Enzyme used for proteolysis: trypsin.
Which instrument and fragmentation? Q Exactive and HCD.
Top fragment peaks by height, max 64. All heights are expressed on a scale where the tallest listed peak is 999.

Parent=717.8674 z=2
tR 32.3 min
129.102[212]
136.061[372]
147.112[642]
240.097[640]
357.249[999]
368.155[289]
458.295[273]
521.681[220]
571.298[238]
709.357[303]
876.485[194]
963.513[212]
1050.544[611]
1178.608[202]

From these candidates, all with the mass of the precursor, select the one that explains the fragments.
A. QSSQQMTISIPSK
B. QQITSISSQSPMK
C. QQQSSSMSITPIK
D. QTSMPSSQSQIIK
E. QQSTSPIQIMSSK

C, sequence QQQSSSMSITPIK.

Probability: 99%
Matched peaks: y1 147.112; y3 357.249; y4 458.295; y8 876.485; y9 963.513; y10 1050.544; y11 1178.608; y1-H2O 129.102; b2-NH3 240.097; b3-NH3 368.155; precursor-NH3++ 709.357